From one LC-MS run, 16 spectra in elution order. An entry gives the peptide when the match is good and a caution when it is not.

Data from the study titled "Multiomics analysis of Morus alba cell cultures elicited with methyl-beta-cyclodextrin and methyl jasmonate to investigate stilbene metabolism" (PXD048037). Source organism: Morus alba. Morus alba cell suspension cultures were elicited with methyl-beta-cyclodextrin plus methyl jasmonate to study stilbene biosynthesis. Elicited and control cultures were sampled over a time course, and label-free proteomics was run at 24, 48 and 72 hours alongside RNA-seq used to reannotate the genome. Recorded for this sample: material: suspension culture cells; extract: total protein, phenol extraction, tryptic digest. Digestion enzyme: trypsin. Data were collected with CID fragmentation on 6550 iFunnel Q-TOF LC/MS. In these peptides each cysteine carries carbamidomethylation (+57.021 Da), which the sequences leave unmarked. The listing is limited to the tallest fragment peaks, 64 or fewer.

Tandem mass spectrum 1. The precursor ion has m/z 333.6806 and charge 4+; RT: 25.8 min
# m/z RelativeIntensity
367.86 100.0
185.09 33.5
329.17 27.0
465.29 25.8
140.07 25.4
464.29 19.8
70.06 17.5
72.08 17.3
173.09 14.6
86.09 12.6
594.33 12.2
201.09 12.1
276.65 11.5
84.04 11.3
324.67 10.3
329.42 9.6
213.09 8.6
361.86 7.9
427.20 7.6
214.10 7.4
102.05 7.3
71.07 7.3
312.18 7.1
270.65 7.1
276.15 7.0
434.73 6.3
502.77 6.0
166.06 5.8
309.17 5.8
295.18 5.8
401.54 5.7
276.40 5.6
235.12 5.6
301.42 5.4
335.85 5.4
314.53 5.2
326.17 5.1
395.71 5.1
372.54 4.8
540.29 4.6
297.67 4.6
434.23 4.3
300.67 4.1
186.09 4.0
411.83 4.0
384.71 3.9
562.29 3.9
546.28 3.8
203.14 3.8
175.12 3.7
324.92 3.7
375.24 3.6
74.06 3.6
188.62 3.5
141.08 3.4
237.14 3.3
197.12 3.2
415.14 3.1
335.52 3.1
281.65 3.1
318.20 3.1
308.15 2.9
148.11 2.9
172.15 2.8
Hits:
#1 QTPHVVELDHR with an M+1 precursor, 90%
Fragment ions: 367.86 = y9(3+) | 329.17 = precursor-NH3(4+) | 70.06 = immonium P | 72.08 = immonium V | 86.09 = immonium L/I | 329.42 = precursor-NH3(4+) iso1 | 213.09 = b2-NH3 | 427.20 = y3 | 214.10 = y3(2+) | 312.18 = y2 | 270.65 = y4(2+) | 276.15 = y9(4+) | 502.77 = y8(2+) | 401.54 = y10(3+) | 276.40 = y9(4+) iso1 | 235.12 = internal PH | 335.85 = y8(3+) iso1 | 326.17 = y5-H2O(2+) | 540.29 = y4 | 434.23 = y7(2+) | 384.71 = y6(2+) | 562.29 = internal PHVVE | 175.12 = y1 | 74.06 = immonium T | 335.52 = y8(3+)

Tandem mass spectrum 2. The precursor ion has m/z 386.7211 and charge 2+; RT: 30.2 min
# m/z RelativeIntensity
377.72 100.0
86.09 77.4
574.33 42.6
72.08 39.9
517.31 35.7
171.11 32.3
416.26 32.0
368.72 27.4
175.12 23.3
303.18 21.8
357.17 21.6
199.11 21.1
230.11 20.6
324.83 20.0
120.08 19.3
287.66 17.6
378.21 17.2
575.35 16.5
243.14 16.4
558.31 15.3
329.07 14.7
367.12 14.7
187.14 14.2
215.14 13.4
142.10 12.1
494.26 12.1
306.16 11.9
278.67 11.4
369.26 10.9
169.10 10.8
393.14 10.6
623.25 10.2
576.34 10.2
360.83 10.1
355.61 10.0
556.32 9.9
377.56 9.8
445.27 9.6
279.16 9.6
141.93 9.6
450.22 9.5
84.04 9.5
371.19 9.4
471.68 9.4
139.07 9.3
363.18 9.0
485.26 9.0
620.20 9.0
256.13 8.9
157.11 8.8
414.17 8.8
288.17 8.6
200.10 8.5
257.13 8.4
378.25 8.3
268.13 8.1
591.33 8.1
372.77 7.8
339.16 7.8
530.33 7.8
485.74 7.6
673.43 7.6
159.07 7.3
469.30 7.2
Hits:
#1 (fo)-GLGTIQR, 85%
Fragment ions: 377.72 = precursor-H2O(2+) | 86.09 = immonium L/I | 574.33 = y5 | 517.31 = y4 | 171.11 = a2 | 416.26 = y3 | 175.12 = y1 | 303.18 = y2 | 357.17 = b4 | 199.11 = b2 | 287.66 = y5(2+) | 278.67 = y5-H2O(2+) | 556.32 = y5-H2O | 256.13 = b3 | 157.11 = y1-H2O | 339.16 = b4-H2O | 159.07 = internal GT

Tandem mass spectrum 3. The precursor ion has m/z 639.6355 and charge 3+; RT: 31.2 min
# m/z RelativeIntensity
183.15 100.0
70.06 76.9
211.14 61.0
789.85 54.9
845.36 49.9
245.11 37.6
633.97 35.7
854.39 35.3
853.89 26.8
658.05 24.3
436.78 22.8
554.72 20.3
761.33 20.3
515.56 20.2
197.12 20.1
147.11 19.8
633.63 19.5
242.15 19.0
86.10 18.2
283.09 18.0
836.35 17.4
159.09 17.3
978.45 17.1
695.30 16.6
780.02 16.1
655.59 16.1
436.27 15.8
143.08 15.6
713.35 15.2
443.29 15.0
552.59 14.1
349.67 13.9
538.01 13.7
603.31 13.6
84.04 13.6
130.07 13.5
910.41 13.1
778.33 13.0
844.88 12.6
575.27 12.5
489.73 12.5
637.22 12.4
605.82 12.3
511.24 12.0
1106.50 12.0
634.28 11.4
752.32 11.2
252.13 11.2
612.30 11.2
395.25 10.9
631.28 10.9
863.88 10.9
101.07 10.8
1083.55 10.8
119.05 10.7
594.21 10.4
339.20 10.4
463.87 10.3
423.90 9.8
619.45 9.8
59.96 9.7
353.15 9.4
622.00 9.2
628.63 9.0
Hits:
#1 PIQGDWNGAGAHTNYSTK, 99%
Fragment ions: 183.15 = a2 | 70.06 = immonium P | 211.14 = b2 | 789.85 = y15(2+) | 845.36 = y16-NH3(2+) | 633.97 = precursor-NH3(3+) | 854.39 = y16(2+) iso1 | 853.89 = y16(2+) | 761.33 = y14(2+) | 147.11 = y1 | 633.63 = precursor-H2O(3+) | 242.15 = internal IQ | 86.10 = immonium L/I | 159.09 = immonium W | 978.45 = y9 | 695.30 = y13-NH3(2+) | 713.35 = y6 | 84.04 = immonium Q-NH3 | 910.41 = y17(2+) | 844.88 = y16-H2O(2+) | 489.73 = y9(2+) | 511.24 = b5 | 1106.50 = y11 | 752.32 = y14-H2O(2+) | 612.30 = y5 | 101.07 = immonium Q | 339.20 = b3

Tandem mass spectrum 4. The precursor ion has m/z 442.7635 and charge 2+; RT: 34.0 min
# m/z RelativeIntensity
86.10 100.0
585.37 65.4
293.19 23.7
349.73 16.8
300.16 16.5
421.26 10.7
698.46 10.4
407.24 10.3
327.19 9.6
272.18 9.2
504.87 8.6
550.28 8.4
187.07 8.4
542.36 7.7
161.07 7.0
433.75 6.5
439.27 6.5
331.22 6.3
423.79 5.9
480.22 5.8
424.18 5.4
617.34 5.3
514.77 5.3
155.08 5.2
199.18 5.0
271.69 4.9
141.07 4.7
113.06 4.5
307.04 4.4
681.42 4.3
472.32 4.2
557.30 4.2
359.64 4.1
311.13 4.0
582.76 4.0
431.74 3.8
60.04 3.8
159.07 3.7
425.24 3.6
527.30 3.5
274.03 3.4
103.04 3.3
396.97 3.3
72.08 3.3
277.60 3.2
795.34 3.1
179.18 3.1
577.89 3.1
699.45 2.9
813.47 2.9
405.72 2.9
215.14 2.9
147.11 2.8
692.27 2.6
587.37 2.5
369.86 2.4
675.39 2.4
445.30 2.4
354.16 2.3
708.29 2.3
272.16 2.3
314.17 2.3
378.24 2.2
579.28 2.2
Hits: not identified

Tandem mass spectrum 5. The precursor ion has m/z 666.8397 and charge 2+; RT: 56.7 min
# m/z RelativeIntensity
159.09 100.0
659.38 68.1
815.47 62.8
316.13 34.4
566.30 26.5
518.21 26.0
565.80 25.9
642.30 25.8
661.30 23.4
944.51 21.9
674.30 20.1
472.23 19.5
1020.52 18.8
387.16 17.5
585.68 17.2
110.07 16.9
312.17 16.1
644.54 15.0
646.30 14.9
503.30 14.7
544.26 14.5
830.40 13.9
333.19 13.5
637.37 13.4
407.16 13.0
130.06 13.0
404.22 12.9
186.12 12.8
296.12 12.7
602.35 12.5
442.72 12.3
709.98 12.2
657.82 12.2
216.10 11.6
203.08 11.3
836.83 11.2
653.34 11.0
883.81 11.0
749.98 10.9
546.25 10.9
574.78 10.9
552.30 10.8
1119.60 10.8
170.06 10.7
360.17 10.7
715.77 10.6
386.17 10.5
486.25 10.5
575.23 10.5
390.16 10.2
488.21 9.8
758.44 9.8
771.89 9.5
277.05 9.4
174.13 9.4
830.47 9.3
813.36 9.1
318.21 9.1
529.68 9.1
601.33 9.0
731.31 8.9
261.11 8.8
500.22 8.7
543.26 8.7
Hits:
#1 MAWEGVGVVASAR, 99%
Fragment ions: 159.09 = immonium W | 659.38 = y7 | 815.47 = y9 | 316.13 = internal WE | 566.30 = y11(2+) iso1 | 518.21 = b4 | 565.80 = y11(2+) | 944.51 = y10 | 674.30 = b6 | 646.30 = a6 | 503.30 = y5 | 830.40 = b8 | 333.19 = y3 | 602.35 = y6 | 203.08 = b2 | 575.23 = b5 | 758.44 = y8 | 601.33 = y12(2+) | 731.31 = b7

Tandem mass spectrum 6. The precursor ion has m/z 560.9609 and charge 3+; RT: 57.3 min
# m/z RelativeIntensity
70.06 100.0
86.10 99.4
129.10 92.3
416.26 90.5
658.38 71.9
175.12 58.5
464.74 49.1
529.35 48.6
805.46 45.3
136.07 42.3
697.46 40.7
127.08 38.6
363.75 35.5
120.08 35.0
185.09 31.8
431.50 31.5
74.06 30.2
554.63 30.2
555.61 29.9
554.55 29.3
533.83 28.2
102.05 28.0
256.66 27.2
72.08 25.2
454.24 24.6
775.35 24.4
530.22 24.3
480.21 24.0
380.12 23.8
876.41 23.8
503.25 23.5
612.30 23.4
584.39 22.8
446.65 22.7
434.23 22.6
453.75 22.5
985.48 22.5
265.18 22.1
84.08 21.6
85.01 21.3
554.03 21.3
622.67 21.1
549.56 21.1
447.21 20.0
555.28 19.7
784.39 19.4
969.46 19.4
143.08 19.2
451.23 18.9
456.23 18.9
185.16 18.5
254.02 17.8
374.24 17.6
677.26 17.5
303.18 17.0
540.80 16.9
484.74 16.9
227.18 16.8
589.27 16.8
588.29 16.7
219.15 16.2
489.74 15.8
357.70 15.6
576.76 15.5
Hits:
#1 VKDPDGYTFELIQR, 99%
Fragment ions: 70.06 = immonium P | 86.10 = immonium L/I | 416.26 = y3 | 658.38 = y5 | 175.12 = y1 | 529.35 = y4 | 805.46 = y6 | 136.07 = immonium Y | 120.08 = immonium F | 256.66 = y4-NH3(2+) | 72.08 = immonium V | 775.35 = b7 | 876.41 = b8 | 612.30 = b6 | 453.75 = y7(2+) | 265.18 = y4(2+) | 555.28 = b5 | 303.18 = y2 | 576.76 = b10(2+)

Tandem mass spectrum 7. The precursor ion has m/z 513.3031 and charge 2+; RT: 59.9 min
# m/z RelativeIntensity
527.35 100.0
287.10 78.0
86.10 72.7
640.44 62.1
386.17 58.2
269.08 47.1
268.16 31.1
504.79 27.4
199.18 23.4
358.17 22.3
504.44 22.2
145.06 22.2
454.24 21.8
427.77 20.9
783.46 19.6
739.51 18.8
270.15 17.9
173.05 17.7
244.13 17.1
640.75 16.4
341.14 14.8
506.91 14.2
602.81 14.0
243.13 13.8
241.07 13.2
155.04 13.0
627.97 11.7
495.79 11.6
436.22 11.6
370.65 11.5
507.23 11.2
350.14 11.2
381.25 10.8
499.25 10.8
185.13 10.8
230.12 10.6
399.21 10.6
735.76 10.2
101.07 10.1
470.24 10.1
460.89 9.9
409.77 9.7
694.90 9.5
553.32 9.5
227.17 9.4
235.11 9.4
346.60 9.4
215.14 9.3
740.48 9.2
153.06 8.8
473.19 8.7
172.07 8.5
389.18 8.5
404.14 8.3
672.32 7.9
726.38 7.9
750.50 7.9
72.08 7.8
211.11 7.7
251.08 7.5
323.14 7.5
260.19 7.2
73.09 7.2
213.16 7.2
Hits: no peptide assigned

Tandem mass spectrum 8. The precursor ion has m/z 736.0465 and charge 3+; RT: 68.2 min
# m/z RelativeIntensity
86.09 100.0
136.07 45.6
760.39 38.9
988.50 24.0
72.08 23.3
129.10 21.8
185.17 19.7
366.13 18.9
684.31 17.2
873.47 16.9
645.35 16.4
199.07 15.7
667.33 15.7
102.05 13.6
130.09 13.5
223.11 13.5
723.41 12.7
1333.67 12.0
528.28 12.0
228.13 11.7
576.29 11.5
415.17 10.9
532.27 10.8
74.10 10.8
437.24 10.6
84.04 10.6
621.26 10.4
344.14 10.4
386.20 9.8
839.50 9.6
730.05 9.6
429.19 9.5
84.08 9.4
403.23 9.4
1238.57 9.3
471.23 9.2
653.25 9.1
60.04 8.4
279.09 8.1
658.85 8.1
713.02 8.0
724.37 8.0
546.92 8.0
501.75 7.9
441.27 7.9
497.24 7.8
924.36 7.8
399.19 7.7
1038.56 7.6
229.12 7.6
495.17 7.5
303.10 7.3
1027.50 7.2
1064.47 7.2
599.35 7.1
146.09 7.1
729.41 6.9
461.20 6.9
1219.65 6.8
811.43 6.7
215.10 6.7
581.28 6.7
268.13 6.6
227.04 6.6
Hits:
#1 VLGK(carb)LEGVESYDIDIEQQK, 60%
#2 (carb)-VLGKLEGVESYDIDIEQQK, 25%
These differ only in where the modification sits.
Fragment ions, assuming the first: 86.09 = immonium L/I | 136.07 = immonium Y | 760.39 = y6 | 988.50 = y8 | 72.08 = immonium V | 129.10 = y1-H2O | 185.17 = a2 | 366.13 = internal SYD | 684.31 = y11(2+) | 873.47 = y7 | 645.35 = y5 | 667.33 = b12(2+) | 130.09 = y1-NH3 | 723.41 = b7-NH3 | 1333.67 = b12 | 528.28 = b10(2+) | 576.29 = y9(2+) | 532.27 = y4 | 437.24 = y7(2+) | 386.20 = y3-NH3 | 839.50 = b8 | 730.05 = precursor-H2O(3+) | 84.08 = immonium K-NH3 | 403.23 = y3 | 1238.57 = y10 | 60.04 = immonium S | 1038.56 = b10-NH3 | 229.12 = internal VE | 495.17 = internal ESYD

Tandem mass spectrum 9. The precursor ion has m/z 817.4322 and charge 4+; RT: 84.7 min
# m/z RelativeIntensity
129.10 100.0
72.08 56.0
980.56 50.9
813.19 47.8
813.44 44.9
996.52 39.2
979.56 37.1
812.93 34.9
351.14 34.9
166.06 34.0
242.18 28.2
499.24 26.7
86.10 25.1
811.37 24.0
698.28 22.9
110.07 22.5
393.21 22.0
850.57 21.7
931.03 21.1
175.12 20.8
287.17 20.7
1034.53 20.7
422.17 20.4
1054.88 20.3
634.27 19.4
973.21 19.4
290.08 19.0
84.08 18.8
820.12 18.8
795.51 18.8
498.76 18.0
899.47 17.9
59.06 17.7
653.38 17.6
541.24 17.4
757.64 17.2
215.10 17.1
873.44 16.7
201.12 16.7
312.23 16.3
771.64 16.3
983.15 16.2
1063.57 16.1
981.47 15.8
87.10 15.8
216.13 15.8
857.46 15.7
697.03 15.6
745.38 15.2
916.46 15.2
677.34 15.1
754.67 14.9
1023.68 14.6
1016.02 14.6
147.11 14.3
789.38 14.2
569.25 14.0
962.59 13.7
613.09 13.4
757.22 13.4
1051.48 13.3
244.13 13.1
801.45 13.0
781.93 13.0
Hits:
#1 (fo)-HNAAFELPDASKPPGTVAIVLKPGYVLYDR, 40%
Fragment ions: 72.08 = immonium V | 813.19 = precursor-NH3(4+) | 813.44 = precursor-NH3(4+) iso1 | 979.56 = y18(2+) | 812.93 = precursor-H2O(4+) | 351.14 = b3 | 166.06 = b1 | 86.10 = immonium L/I | 811.37 = b7 | 698.28 = b6 | 110.07 = immonium H | 931.03 = y17(2+) | 175.12 = y1 | 287.17 = internal ASK | 422.17 = b4 | 84.08 = immonium K-NH3 | 653.38 = y18(3+) | 916.46 = b18(2+) | 569.25 = b5

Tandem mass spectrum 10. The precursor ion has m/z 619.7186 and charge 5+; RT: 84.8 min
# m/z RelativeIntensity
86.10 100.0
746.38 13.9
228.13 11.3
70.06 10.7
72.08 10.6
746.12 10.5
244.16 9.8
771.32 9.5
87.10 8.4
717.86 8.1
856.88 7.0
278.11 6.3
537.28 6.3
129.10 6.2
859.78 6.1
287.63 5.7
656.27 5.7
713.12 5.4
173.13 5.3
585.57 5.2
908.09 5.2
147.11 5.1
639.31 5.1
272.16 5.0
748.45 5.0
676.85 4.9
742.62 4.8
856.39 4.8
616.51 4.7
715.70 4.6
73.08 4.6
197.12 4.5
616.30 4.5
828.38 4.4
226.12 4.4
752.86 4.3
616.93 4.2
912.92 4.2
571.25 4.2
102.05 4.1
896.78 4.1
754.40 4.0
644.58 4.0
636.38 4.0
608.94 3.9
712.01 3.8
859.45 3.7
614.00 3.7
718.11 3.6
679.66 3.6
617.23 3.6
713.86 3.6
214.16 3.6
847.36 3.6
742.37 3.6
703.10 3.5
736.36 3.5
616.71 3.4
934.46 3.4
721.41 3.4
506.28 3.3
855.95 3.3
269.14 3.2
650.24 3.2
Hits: no confident match

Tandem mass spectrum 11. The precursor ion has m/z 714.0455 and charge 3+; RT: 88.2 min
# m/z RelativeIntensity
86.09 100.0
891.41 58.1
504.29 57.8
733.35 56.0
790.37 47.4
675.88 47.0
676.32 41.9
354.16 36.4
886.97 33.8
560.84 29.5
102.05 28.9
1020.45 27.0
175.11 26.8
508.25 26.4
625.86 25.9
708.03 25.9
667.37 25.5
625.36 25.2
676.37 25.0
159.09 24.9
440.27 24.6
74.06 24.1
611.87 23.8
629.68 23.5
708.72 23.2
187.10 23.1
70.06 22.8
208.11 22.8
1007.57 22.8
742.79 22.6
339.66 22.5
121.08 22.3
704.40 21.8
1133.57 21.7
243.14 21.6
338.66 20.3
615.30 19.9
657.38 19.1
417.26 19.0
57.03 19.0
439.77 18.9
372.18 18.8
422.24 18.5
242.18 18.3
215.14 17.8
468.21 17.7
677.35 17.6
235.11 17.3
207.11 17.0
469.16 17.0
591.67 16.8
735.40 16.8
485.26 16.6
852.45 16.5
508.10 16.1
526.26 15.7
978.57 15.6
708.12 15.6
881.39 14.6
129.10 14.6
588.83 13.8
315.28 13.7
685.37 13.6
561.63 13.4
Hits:
#1 PSLKPILEEIETGGPAAMMR, 90%
Fragment ions: 86.09 = immonium L/I | 891.41 = y9 | 504.29 = b9(2+) | 733.35 = y7 | 790.37 = y8 | 675.88 = b12(2+) | 676.32 = y6 | 560.84 = b10(2+) | 1020.45 = y10 | 508.25 = y4 | 708.03 = precursor-H2O(3+) | 667.37 = b12-NH3(2+) | 625.36 = b11(2+) | 74.06 = immonium T | 70.06 = immonium P | 1007.57 = b9 | 704.40 = b13(2+) | 338.66 = y6(2+) | 439.77 = b8(2+) | 485.26 = internal ILEE | 852.45 = b17(2+)

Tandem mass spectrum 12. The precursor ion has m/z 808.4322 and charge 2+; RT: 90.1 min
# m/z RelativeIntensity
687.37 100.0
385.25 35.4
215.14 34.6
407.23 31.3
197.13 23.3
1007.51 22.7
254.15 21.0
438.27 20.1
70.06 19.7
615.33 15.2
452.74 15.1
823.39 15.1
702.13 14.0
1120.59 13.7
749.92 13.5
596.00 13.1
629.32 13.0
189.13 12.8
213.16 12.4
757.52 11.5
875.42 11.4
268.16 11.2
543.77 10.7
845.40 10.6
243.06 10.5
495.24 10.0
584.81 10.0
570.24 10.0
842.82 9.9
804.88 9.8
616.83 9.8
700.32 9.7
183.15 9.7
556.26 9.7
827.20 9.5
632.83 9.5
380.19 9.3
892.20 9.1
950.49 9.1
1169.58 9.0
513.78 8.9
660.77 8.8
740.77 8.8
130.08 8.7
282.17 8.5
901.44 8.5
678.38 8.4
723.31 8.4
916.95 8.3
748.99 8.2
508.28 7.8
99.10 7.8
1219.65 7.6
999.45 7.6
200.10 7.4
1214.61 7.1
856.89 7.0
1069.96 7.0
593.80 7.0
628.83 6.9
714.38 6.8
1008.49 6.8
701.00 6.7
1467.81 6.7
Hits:
#1 ELPGVLALDEATPVAV with a sodium ion in place of a proton (+21.982 Da) (unlocalised), 40%
Fragment ions: 385.25 = y4 | 215.14 = a2 | 1007.51 = y10 | 823.39 = y8 | 1120.59 = y11 | 189.13 = y2 | 1219.65 = y12

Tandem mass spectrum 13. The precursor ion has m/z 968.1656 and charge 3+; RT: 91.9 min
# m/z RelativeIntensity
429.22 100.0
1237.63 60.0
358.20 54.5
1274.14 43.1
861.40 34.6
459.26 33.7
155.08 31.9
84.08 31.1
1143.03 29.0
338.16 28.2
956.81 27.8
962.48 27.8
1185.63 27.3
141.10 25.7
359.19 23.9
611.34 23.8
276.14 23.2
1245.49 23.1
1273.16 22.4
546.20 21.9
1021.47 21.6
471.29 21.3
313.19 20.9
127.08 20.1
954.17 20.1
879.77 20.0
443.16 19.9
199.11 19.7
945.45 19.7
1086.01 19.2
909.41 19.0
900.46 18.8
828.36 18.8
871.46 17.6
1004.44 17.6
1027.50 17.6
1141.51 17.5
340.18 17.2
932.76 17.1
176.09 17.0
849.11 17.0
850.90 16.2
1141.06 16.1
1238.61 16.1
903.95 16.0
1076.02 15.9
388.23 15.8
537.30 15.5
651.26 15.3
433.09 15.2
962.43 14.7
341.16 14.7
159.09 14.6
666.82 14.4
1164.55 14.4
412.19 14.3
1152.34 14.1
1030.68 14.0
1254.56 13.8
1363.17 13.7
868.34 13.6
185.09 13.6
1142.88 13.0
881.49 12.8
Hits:
#1 WK(carb)APLIDNPDFKDDPNLYVFPNLK, 30%
#2 (carb)-WKAPLIDNPDFKDDPNLYVFPNLK, 10%
These differ only in where the modification sits.
Fragment ions, assuming the first: 429.22 = b3 | 1237.63 = y21(2+) | 84.08 = immonium K-NH3 | 962.48 = precursor-NH3(3+) | 1273.16 = y22(2+) | 471.29 = y4 | 849.11 = y22(3+) | 903.95 = y15-H2O(2+) | 1076.02 = y18(2+) | 341.16 = b2-NH3 | 159.09 = a1

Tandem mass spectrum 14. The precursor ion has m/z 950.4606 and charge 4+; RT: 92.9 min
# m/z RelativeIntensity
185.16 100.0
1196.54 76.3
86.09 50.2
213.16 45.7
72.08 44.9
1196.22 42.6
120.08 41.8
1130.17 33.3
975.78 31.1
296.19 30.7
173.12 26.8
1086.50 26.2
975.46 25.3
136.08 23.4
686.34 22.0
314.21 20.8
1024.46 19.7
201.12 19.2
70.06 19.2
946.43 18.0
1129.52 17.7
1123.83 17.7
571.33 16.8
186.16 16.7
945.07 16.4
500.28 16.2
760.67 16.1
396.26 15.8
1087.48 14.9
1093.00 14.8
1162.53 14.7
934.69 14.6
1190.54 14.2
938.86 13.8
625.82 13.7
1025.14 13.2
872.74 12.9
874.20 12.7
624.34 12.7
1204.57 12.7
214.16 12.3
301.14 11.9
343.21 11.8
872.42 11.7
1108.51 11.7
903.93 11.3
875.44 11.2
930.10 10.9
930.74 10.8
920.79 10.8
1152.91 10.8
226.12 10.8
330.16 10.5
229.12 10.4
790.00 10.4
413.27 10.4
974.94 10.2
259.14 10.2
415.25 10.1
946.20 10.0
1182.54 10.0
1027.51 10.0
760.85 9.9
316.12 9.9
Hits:
#1 LVTVEEGFPQHGVGAEICASVVEDSFGYLDAPVER and a sodium ion in place of a proton (+21.982 Da), position not fixed by the fragments, 40%
Fragment ions: 185.16 = a2 | 86.09 = immonium L/I | 213.16 = b2 | 72.08 = immonium V | 1196.22 = y33(3+) | 120.08 = immonium F | 296.19 = b3-H2O | 1086.50 = y30(3+) | 975.46 = y27(3+) | 136.08 = immonium Y | 686.34 = y6 | 314.21 = b3 | 1024.46 = y28(3+) | 201.12 = internal VT | 70.06 = immonium P | 1129.52 = y31(3+) | 571.33 = y5 | 500.28 = y4 | 1162.53 = y32(3+) | 214.16 = b2 iso1 | 875.44 = b8 | 226.12 = internal PQ | 946.20 = precursor-NH3(4+)

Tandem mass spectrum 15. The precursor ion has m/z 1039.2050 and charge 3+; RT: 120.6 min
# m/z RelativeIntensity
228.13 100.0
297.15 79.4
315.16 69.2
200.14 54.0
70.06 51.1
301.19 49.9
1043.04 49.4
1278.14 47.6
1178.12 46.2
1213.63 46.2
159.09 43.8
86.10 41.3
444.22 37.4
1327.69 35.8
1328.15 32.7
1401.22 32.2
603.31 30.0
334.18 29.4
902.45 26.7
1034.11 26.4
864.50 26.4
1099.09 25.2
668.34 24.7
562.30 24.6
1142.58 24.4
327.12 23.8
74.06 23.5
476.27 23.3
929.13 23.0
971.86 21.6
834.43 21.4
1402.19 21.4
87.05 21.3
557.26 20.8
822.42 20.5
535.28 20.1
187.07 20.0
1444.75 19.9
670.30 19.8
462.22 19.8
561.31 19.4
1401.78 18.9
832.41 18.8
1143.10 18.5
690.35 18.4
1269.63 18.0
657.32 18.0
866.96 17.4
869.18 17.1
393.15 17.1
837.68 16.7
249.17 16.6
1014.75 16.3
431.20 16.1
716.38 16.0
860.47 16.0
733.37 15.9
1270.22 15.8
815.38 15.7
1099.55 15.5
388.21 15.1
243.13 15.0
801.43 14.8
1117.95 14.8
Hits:
#1 NLSFVEAASLPLALETAYGGLELAQFSPGK, carrying a sodium ion in place of a proton (+21.982 Da) at an undetermined site, 40%
Fragment ions: 228.13 = b2 | 297.15 = b3-H2O | 315.16 = b3 | 200.14 = a2 | 70.06 = immonium P | 301.19 = y3 | 1278.14 = y25(2+) | 1178.12 = y23(2+) | 1213.63 = y24(2+) | 86.10 = immonium L/I | 444.22 = b4-H2O | 1327.69 = y26(2+) | 1401.22 = y27(2+) | 334.18 = internal SFV | 1099.09 = y21(2+) | 1142.58 = y22(2+) | 87.05 = a1 | 535.28 = y5 | 1444.75 = y28(2+) | 561.31 = b5 | 832.41 = b8 | 690.35 = b6 | 1269.63 = y25-NH3(2+) | 716.38 = y7-H2O | 815.38 = b8-NH3 | 388.21 = y4 | 243.13 = internal LE

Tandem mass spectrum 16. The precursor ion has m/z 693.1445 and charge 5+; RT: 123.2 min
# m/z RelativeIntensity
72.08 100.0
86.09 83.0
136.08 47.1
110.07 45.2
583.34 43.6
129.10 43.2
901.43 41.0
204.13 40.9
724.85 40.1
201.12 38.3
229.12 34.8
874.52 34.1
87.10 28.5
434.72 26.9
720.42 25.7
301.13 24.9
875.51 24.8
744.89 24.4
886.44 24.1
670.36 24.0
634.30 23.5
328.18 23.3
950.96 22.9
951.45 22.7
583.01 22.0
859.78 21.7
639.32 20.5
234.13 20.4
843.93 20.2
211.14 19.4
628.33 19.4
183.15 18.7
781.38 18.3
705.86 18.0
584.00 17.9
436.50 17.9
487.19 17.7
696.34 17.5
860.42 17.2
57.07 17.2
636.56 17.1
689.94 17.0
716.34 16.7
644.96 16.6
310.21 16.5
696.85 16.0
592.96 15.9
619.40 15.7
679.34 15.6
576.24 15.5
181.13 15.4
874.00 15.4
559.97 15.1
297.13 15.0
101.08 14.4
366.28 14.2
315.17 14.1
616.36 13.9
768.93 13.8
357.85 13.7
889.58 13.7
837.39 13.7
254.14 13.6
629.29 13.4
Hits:
#1 HYADLSAKPFFNGLVDYIISGPVVAMVWEGK plus a calcium ion in place of two protons (+37.947 Da), site not determined, 40%
Fragment ions: 72.08 = immonium V | 86.09 = immonium L/I | 136.08 = immonium Y | 110.07 = immonium H | 901.43 = y16(2+) | 204.13 = y2 | 724.85 = b13(2+) | 201.12 = internal LS | 229.12 = internal DL | 434.72 = b8-H2O(2+) | 301.13 = b2 | 886.44 = b8 | 950.96 = y17(2+) | 639.32 = b11(2+) | 843.93 = y15(2+) | 781.38 = b14(2+) | 487.19 = b4 | 696.34 = b12(2+) | 716.34 = b13-NH3(2+) | 696.85 = y13-H2O(2+)